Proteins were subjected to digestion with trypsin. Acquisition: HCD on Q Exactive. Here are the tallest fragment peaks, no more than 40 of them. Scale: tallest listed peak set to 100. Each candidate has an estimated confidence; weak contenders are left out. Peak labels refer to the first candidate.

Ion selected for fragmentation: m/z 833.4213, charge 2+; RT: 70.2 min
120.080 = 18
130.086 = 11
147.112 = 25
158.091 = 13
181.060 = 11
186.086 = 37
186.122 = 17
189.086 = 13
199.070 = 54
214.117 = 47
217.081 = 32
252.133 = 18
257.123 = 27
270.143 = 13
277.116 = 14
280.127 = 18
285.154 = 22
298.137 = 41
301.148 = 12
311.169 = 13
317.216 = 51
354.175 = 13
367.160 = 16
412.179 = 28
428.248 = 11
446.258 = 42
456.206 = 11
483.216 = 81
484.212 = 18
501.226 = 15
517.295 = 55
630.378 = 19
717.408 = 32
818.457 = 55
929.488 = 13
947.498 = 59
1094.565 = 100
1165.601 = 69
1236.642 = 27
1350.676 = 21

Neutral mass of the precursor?
It comes to 1664.828 Da, via (m/z − 1.00728) × 2.

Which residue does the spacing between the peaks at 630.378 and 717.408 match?
Observed 87.030, residue mass 87.032, matched to serine (S).

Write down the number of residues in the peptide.
Residue count: 16.

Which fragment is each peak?
120.080 imm. F, 130.086 y1-NH3, 147.112 y1, 158.091 NA-CO internal, 186.086 NA internal, 186.122 VN-CO internal, 189.086 a2, 199.070 b2-H2O, 214.117 VN internal, 217.081 b2, 257.123 NAA internal, 277.116 FE internal, 285.154 VNA internal, 298.137 b3-H2O, 301.148 SVN internal, 317.216 y3, 412.179 b4-H2O, 428.248 y4-H2O, 446.258 y4, 483.216 b5-H2O, 501.226 b5, 517.295 y5, 630.378 y6, 717.408 y7, 818.457 y8, 929.488 y9-H2O, 947.498 y9, 1094.565 y10, 1165.601 y11, 1236.642 y12, 1350.676 y13

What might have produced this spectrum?
ESVNAAFETSLAEGLK
Reliability: 99%

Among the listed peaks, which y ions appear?
y1, y3, y4, y5, y6, y7, y8, y9, y10, y11, y12 and y13.

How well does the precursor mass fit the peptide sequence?
Calc. m/z 833.4201, error +1.4 ppm.

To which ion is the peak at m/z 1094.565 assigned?
That's y10 at m/z 1094.565, in other words the last 10 residues (FETSLAEGLK), charge 1+.

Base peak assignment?
m/z 1094.565: y10, the last 10 residues (FETSLAEGLK), charge 1+.